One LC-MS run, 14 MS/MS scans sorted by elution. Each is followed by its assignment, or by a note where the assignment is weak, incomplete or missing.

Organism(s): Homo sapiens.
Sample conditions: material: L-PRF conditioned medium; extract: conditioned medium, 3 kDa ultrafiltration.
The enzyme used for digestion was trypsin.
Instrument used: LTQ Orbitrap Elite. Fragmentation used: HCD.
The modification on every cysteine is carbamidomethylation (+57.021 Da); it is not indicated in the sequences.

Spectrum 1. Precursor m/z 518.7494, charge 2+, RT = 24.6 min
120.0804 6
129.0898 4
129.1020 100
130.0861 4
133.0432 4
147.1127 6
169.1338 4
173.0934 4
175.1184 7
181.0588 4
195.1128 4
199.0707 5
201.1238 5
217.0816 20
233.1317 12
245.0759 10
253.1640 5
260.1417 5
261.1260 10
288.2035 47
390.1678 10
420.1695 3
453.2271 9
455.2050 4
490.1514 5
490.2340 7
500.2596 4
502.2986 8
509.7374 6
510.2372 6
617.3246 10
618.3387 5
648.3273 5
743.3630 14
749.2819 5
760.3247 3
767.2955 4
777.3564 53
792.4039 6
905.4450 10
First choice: MKCDVDIR
Confidence in the match: 99%
Elemental formula: C41H73N13O14S2; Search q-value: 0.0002
Peaks accounted for: 175.1184 (y1), 288.2035 (y2), 502.2986 (y4), 617.3246 (y5), 777.3564 (y6), 905.4450 (y7), 453.2271 (y7²⁺), 260.1417 (b2), 420.1695 (b3), 749.2819 (b6), 760.3247 (y6-NH3), 509.7374 (precursor-H2O²⁺), 510.2372 (precursor-NH3²⁺), 133.0432 (imm(C(cam)))

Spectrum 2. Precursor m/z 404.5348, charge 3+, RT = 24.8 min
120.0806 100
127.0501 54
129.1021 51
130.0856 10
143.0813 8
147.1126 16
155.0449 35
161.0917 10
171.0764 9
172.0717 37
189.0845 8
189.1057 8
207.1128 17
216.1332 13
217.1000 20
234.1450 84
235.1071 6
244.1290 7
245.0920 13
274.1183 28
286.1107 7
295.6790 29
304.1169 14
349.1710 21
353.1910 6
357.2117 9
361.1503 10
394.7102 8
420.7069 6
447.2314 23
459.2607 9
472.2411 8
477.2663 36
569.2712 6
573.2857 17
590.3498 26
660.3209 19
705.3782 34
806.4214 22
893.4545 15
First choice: GNFSTDIKDSK
Confidence in the match: 99%
Elemental formula: C51H82N14O20; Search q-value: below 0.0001; Protein: Plastin-2 (LCP1, P13796)
Peaks accounted for: 147.1126 (y1), 234.1450 (y2), 349.1710 (y3), 477.2663 (y4), 590.3498 (y5), 295.6790 (y5²⁺), 705.3782 (y6), 353.1910 (y6²⁺), 806.4214 (y7), 893.4545 (y8), 447.2314 (y8²⁺), 172.0717 (b2), 129.1021 (y1-H2O), 130.0856 (y1-NH3), 216.1332 (y2-H2O), 459.2607 (y4-H2O), 394.7102 (y7-H2O²⁺), 569.2712 (y10-NH3²⁺), 155.0449 (b2-NH3), 207.1128 (int FS-CO), 235.1071 (int FS), 244.1290 (int KD), 357.2117 (int DIK), 472.2411 (int DIKD), 120.0806 (imm(F))

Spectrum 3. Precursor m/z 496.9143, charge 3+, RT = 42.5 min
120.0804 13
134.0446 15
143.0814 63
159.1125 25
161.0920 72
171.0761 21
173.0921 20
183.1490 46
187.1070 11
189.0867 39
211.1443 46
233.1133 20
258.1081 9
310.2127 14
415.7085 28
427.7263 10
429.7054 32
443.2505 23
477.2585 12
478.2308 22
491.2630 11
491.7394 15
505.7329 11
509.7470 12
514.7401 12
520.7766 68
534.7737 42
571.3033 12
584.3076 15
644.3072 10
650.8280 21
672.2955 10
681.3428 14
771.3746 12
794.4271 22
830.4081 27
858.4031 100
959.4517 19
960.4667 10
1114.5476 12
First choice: STSVFARCHPLVD
Confidence in the match: 90%
Elemental formula: C64H101N19O20S; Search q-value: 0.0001; Protein: von Willebrand factor (VWF, P04275)
Peaks accounted for: 134.0446 (y1), 233.1133 (y2), 443.2505 (y4), 1114.5476 (y9), 650.8280 (y11²⁺), 189.0867 (b2), 171.0761 (b2-H2O), 258.1081 (b3-H2O), 514.7401 (b9-H2O²⁺), 161.0920 (a2), 310.2127 (int PLV), 120.0804 (imm(F))

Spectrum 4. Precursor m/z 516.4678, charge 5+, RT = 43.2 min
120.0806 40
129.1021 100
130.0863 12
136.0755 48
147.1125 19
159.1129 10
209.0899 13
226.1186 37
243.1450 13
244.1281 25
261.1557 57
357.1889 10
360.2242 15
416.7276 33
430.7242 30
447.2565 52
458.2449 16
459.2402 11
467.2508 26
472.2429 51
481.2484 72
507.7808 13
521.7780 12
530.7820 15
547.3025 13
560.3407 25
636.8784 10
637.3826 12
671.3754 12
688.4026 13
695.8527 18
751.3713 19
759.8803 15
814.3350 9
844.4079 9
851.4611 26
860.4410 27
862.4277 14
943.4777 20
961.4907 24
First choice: VKAHYGGFTVQN(-nh3)EANKYQISVNK
Confidence in the match: 55%
Not ruled out: VKAHYGGFTVQNEAN(-nh3)KYQISVNK (prob. 10%)
Localization is not certain.
Peaks accounted for for the leading candidate: 147.1125 (y1), 261.1557 (y2), 360.2242 (y3), 447.2565 (y4), 560.3407 (y5), 688.4026 (y6), 851.4611 (y7), 547.3025 (y9²⁺), 695.8527 (y12²⁺), 759.8803 (y13²⁺), 357.1889 (b7²⁺), 860.4410 (b8), 430.7242 (b8²⁺), 961.4907 (b9), 481.2484 (b9²⁺), 530.7820 (b10²⁺), 129.1021 (y1-H2O), 130.0863 (y1-NH3), 243.1450 (y2-H2O), 244.1281 (y2-NH3), 671.3754 (y6-NH3), 751.3713 (y13-NH3²⁺), 943.4777 (b9-H2O), 472.2429 (b9-H2O²⁺), 521.7780 (b10-H2O²⁺), 120.0806 (imm(F)), 136.0755 (imm(Y))

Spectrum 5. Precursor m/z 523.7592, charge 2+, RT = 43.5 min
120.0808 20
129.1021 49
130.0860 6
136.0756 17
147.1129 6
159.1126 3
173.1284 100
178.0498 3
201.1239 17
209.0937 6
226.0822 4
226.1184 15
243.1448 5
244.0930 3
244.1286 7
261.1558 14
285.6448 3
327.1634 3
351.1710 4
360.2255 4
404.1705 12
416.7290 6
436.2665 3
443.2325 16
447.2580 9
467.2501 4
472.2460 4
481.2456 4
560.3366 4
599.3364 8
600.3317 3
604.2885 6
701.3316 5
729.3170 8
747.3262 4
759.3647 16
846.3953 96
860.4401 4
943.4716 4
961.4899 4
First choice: SLSCRPPMV
Confidence in the match: 99%
Elemental formula: C43H75N13O13S2; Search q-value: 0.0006; Protein: von Willebrand factor (VWF, P04275)
Peaks accounted for: 443.2325 (y4), 599.3364 (y5), 759.3647 (y6), 846.3953 (y7), 201.1239 (b2), 604.2885 (b5), 701.3316 (b6), 351.1710 (b6²⁺), 173.1284 (a2), 404.1705 (int SCR)

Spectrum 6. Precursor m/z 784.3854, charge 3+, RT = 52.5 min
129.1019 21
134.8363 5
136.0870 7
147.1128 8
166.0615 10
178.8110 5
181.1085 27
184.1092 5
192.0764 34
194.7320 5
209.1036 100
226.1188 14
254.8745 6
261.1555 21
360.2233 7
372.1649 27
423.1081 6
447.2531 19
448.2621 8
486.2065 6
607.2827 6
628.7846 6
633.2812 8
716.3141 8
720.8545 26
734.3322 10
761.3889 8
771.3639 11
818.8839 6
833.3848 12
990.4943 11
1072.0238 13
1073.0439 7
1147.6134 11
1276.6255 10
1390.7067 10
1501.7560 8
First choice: AHYGGFTVQNEAN(-nh3)KYQISVNK
Confidence in the match: 40%
Not ruled out: AHYGGFTVQNEANKYQ(-nh3)ISVNK (prob. 20%); AHYGGFTVQN(-nh3)EANKYQISVNK (prob. 5%)
Localization is not certain.
Peaks accounted for for the leading candidate: 147.1128 (y1), 261.1555 (y2), 360.2233 (y3), 447.2531 (y4), 1147.6134 (y10), 1390.7067 (y12), 990.4943 (y18²⁺), 1072.0238 (y19²⁺), 209.1036 (b2), 372.1649 (b3), 486.2065 (b5), 633.2812 (b6), 734.3322 (b7), 833.3848 (b8), 129.1019 (y1-H2O), 1501.7560 (y13-NH3), 716.3141 (b7-H2O), 181.1085 (a2), 226.1188 (int N(-nh3)K)

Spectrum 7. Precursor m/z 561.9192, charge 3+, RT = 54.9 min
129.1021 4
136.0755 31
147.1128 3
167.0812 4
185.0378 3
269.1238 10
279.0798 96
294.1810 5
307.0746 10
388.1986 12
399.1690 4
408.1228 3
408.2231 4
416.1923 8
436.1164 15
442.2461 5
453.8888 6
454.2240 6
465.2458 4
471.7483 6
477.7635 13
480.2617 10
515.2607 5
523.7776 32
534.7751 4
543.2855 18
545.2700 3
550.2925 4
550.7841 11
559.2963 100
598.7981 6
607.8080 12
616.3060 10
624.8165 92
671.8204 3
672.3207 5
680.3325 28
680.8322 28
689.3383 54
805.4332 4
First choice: none found

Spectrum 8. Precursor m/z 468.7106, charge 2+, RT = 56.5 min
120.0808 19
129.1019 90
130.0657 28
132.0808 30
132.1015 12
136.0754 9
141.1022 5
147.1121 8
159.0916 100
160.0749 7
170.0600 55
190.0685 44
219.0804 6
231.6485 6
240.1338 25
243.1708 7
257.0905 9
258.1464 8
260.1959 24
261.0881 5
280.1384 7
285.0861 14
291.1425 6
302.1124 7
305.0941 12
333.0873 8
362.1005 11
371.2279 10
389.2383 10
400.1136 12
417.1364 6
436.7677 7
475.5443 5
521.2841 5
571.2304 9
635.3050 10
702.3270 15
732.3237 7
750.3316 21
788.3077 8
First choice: WDMDEIK
Confidence in the match: 30%
Not ruled out: DWMDEIK (prob. 25%)
These differ by one swap of neighbours.
Peaks accounted for for the leading candidate: 147.1121 (y1), 260.1959 (y2), 389.2383 (y3), 635.3050 (y5), 750.3316 (y6), 302.1124 (b2), 129.1019 (y1-H2O), 243.1708 (y2-NH3), 371.2279 (y3-H2O), 732.3237 (y6-H2O), 362.1005 (int DMD), 159.0916 (imm(W))

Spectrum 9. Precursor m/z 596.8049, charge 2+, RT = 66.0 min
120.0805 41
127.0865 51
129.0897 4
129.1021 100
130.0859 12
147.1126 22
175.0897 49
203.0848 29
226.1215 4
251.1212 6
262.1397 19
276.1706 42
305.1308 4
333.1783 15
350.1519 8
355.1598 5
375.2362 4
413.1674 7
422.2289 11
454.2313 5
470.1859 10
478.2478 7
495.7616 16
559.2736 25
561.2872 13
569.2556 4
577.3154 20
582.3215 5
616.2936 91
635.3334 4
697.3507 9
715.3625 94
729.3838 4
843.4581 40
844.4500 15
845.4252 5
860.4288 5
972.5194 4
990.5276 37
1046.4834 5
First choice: AMFKVGPEADK
Confidence in the match: 99%
Elemental formula: C53H85N13O16S; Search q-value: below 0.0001; Protein: Fibrinogen gamma chain (FGG, P02679)
Peaks accounted for: 147.1126 (y1), 262.1397 (y2), 333.1783 (y3), 559.2736 (y5), 616.2936 (y6), 715.3625 (y7), 843.4581 (y8), 422.2289 (y8²⁺), 990.5276 (y9), 495.7616 (y9²⁺), 561.2872 (y10²⁺), 203.0848 (b2), 350.1519 (b3), 478.2478 (b4), 577.3154 (b5), 860.4288 (b8), 129.1021 (y1-H2O), 130.0859 (y1-NH3), 697.3507 (y7-H2O), 972.5194 (y9-H2O), 175.0897 (a2), 276.1706 (int FK), 355.1598 (int GPEA), 375.2362 (int FKV), 413.1674 (int PEAD), 120.0805 (imm(F))

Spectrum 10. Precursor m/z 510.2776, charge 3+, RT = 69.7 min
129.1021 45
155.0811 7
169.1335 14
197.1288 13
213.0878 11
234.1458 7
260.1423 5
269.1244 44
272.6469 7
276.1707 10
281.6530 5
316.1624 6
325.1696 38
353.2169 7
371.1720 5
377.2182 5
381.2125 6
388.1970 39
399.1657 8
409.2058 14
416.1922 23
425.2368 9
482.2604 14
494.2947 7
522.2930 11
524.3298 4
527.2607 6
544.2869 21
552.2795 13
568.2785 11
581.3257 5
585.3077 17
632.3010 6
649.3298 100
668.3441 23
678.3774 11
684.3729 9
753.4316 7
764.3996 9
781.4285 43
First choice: MKPVPDLVPGNFKS
Confidence in the match: 98%
Elemental formula: C70H113N17O19S; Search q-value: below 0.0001; Protein: Fibrinogen alpha chain (FGA, P02671)
Peaks accounted for: 234.1458 (y2), 381.2125 (y3), 552.2795 (y5), 649.3298 (y6), 325.1696 (y6²⁺), 260.1423 (b2), 668.3441 (b6), 781.4285 (b7), 632.3010 (y6-NH3), 316.1624 (y6-H2O²⁺), 764.3996 (b7-NH3), 753.4316 (a7), 269.1244 (int PGN), 409.2058 (int PVPD), 416.1922 (int PGNF), 425.2368 (int VPDL), 522.2930 (int PVPDL), 544.2869 (int PGNFK)

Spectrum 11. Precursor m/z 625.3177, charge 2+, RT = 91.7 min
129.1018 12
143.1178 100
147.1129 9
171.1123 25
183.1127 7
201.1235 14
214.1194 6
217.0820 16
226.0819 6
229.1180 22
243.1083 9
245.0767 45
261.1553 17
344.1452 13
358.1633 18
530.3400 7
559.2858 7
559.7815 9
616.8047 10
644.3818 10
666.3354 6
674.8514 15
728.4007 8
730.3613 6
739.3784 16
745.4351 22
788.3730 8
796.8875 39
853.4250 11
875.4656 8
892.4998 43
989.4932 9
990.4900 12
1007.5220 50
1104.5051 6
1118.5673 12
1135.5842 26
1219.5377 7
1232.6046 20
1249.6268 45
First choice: NQDFTNRINK
Confidence in the match: 99%
Elemental formula: C52H84N18O18; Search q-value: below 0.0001; Protein: Fibrinogen alpha chain (FGA, P02671)
Peaks accounted for: 147.1129 (y1), 261.1553 (y2), 530.3400 (y4), 644.3818 (y5), 745.4351 (y6), 892.4998 (y7), 1007.5220 (y8), 1135.5842 (y9), 243.1083 (b2), 129.1018 (y1-H2O), 728.4007 (y6-NH3), 875.4656 (y7-NH3), 990.4900 (y8-NH3), 1118.5673 (y9-NH3), 559.2858 (y9-H2O²⁺), 559.7815 (y9-NH3²⁺), 226.0819 (b2-NH3), 616.8047 (precursor-NH3²⁺), 1249.6268 (precursor)

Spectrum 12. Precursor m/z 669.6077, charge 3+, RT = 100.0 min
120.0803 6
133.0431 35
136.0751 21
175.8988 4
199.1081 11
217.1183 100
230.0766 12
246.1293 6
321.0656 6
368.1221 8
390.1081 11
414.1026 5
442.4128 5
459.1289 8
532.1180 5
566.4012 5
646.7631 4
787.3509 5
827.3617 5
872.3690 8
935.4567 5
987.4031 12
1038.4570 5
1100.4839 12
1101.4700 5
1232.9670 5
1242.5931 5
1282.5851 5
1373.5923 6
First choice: DNCCILDERFGSYCPT
Confidence in the match: 60%
Peaks accounted for: 217.1183 (y2), 230.0766 (b2), 390.1081 (b3), 199.1081 (y2-H2O), 532.1180 (b4-H2O), 120.0803 (imm(F)), 133.0431 (imm(C(cam))), 136.0751 (imm(Y))

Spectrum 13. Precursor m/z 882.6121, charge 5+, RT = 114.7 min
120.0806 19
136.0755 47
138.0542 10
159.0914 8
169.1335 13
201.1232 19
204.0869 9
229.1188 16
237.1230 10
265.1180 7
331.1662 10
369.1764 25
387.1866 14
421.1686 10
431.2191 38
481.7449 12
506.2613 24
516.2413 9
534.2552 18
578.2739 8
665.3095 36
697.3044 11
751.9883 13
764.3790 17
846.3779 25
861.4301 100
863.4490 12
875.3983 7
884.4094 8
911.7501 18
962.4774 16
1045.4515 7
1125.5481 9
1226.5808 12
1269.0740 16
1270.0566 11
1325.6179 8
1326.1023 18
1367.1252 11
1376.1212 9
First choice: DLTGFPGPLNDQDNEDCINRHNVYIN(deam)GITYTPVSSTNEK
Confidence in the match: 45%
Not ruled out: DLTGFPGPLNDQDNEDCINRHN(deam)VYINGITYTPVSSTNEK (prob. 10%); DLTGFPGPLNDQDN(deam)EDCINRHNVYINGITYTPVSSTNEK (prob. 10%); DLTGFPGPLN(deam)DQDNEDCINRHNVYINGITYTPVSSTNEK (prob. 10%)
Localization is not certain.
Peaks accounted for for the leading candidate: 578.2739 (y5), 665.3095 (y6), 764.3790 (y7), 861.4301 (y8), 431.2191 (y8²⁺), 962.4774 (y9), 481.7449 (y9²⁺), 1125.5481 (y10), 1226.5808 (y11), 229.1188 (b2), 387.1866 (b4), 534.2552 (b5), 237.1230 (y4-H2O²⁺), 369.1764 (b4-H2O), 516.2413 (b5-H2O), 201.1232 (a2), 506.2613 (a5), 265.1180 (int TY), 120.0806 (imm(F)), 136.0755 (imm(Y))

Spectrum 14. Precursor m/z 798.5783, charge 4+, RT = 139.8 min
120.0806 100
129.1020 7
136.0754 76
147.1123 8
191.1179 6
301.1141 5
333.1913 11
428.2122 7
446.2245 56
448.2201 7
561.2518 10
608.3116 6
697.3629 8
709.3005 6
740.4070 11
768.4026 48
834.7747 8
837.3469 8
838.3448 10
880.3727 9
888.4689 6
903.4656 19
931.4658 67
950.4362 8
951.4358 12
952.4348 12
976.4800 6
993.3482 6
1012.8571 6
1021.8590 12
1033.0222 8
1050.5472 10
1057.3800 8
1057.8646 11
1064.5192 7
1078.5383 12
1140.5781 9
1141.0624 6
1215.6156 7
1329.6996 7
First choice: YRLTYAYFAGGDAGDAFDGFDFGDDPSDK, carrying a calcium ion in place of two protons (+37.947 Da) at an undetermined site
Confidence in the match: 40%
Peaks accounted for: 147.1123 (y1), 446.2245 (y4), 561.2518 (y5), 880.3727 (y8), 993.3482 (y19²⁺), 1021.8590 (y20²⁺), 1057.3800 (y21²⁺), 697.3629 (b5), 768.4026 (b6), 931.4658 (b7), 1078.5383 (b8), 129.1020 (y1-H2O), 428.2122 (y4-H2O), 834.7747 (y15-NH3²⁺), 1012.8571 (y20-H2O²⁺), 740.4070 (a6), 903.4656 (a7), 301.1141 (int AGGD), 120.0806 (imm(F)), 136.0754 (imm(Y))